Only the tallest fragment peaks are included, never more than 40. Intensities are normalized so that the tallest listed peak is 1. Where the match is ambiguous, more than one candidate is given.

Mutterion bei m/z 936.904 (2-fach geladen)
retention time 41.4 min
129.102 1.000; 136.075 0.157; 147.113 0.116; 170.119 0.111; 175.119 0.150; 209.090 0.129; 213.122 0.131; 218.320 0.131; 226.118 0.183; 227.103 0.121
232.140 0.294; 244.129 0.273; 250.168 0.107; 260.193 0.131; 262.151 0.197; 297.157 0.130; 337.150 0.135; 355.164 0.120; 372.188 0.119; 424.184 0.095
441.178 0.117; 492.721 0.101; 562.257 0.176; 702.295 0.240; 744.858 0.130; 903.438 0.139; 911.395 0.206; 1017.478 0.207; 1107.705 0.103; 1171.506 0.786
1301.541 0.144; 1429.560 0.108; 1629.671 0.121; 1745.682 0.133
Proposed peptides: {"KDAEEEPYYWSNEGR": "highly likely"}
Mods: none; Formula: C82H113N21O30; Theoretical neutral mass: 1871.7962 Da; Cleavages seen: 6 of 14; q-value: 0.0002; Precursor neutral mass: 1871.793 Da; Specificity: one end was not made by the enzyme; Residues the ladder does not order: K1-D2, A3-E6, P7-Y8, Y9-W10, S11-E13
Annotated peaks:
imm(Y)	136.075
y_1+	175.119
b_2-H2O+	226.118
b_2-NH3+	227.103
y_2+	232.140
b_2+	244.129
b_3-H2O+	297.157
internal PYY	424.184
y_5+	562.257
b_6+	702.295
y_7+	911.395
y_9+	1171.506
y_13+	1629.671

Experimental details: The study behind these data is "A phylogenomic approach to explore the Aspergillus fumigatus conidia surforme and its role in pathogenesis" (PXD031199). Recorded for this sample: material: conidial surface peptides (trypsin shaving); medium: potato dextrose agar. Enzyme: trypsin. The mass spectrometer was Q Exactive HF.